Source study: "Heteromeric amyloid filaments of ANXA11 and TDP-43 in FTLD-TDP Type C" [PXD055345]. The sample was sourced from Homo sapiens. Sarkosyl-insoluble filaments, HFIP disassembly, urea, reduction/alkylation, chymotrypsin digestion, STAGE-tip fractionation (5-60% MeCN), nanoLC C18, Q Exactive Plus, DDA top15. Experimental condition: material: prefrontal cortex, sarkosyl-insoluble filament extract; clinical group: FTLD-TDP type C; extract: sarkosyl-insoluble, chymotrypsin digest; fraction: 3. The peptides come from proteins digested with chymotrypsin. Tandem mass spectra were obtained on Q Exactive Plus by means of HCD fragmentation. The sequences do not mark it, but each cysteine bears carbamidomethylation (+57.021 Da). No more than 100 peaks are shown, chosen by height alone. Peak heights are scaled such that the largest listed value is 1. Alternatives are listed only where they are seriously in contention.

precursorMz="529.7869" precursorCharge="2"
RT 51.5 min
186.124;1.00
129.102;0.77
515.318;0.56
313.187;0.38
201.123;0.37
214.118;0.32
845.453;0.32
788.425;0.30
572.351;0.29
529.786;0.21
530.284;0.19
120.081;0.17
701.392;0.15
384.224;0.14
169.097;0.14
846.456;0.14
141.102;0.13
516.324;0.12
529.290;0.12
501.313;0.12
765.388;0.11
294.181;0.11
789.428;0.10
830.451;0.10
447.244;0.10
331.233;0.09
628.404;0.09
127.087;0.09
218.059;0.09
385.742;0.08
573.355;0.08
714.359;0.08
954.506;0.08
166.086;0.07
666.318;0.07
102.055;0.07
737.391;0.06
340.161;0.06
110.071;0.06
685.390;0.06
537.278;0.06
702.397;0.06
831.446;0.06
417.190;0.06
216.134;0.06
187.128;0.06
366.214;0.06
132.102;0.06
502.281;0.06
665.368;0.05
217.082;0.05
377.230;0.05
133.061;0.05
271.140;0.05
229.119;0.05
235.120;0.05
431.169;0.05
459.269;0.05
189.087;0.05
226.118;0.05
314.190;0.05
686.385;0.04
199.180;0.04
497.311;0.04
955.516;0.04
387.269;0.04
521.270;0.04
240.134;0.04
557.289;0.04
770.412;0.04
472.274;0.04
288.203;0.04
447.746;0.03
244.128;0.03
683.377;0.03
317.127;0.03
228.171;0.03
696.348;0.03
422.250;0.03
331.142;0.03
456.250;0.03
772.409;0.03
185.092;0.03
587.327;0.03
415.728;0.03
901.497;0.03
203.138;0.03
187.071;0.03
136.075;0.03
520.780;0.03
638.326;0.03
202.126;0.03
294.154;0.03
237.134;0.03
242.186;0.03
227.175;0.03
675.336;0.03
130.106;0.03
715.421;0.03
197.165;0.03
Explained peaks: 132.102: y(1), 203.138: y(2), 331.233: y(3), 515.318: y(5), 628.404: y(6), 788.425: y(7), 845.453: y(8), 214.118: b(2), 271.140: b(3), 431.169: b(4), 497.311: y(5)-H2O, 186.124: a(2), 520.780: precursor-H2O^2, 521.270: precursor-NH3^2, 529.786: precursor^2, 313.187: PSK internal, 317.127: VGC internal, 331.142: GCI internal, 384.224: PSKA internal, 187.128: a(2) M+1, 314.190: PSK internal M+1, 516.324: y(5) M+1, 530.284: precursor^2 M+1, 789.428: y(7) M+1, 846.456: y(8) M+1
Peptide matches:
#1 NVGCIPSKAL	99%
Molecular formula: C45H79N13O14S; Calculated mass: 1057.5590 Da; Share of listed intensity explained: 44%; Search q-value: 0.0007; Protein: Dihydrolipoyl dehydrogenase, mitochondrial (DLD, P09622); Species: Homo sapiens; Measured neutral mass: 1057.559 Da; Stretches of unproven order: N1-V2, P6-S7